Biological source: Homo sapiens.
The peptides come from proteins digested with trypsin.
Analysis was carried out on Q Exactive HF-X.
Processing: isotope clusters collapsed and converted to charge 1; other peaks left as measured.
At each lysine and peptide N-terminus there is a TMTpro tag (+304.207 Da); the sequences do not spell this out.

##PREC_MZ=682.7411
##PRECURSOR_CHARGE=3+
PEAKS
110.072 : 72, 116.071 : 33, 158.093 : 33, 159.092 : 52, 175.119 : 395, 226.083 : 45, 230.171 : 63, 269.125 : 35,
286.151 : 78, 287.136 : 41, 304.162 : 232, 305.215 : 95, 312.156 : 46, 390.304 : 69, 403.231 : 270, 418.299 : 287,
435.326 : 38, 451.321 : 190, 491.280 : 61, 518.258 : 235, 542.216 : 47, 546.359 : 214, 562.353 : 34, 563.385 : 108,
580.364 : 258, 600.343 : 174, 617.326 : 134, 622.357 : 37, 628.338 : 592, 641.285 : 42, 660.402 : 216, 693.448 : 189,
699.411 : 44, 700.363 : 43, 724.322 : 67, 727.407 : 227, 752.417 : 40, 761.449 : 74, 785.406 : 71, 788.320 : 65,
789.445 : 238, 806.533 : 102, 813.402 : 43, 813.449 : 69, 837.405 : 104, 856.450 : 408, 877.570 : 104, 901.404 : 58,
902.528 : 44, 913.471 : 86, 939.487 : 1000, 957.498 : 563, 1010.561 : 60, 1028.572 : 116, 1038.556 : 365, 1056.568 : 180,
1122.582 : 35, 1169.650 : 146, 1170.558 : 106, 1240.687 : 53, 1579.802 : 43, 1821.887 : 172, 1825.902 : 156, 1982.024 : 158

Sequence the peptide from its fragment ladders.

Precursor m/z = 682.7411, charge = 3+, neutral mass = 2045.201 Da.

y ladder, read from the C-terminal end, beginning with water plus a proton (19.018):
y1 451.321: +432.303 = K(+304.21)
y2 580.364: +129.043 = E
y3 693.448: +113.084 = L/I
y4 806.533: +113.085 = L/I
y5 877.570: +71.037 = A
Taking the last y ion from MH+ leaves 1168.64 = a gap, not read here

b ladder, read from the N-terminal end, beginning with a proton (1.007):
b 491.280: +490.273 = a gap that fits W, or A + D, or E + G, after taking off the terminal +304.21 (order open)
b 628.338: +137.058 = H
b 727.407: +99.069 = V
b 856.450: +129.043 = E
b 957.498: +101.048 = T
b 1056.568: +99.070 = V
b 1169.650: +113.082 = L/I
b 1240.687: +71.037 = A

The steps fix [gap 490.273]HVETVLALLEK, where a mass stands for residues that they leave open. Each L may be isoleucine.

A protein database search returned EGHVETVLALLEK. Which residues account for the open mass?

Gap 490.273 -> [TMTpro]-EG (490.271)
Total: 2045.202 Da calculated, 2045.201 Da from the precursor.

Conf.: 99%
Fragment annotation: y1 = 451.321; y2 = 580.364; y3 = 693.448; y4 = 806.533; y5 = 877.570; b2 = 491.280; b3 = 628.338; b4 = 727.407; b5 = 856.450; b6 = 957.498; b7 = 1056.568; b8 = 1169.650; b9 = 1240.687; y2-H2O = 562.353; b6-H2O = 939.487; b7-H2O = 1038.556; b12-H2O 2+ = 789.445; a3 = 600.343; a4 = 699.411; a7 = 1028.572; immonium H = 110.072; cleaved tag = 305.215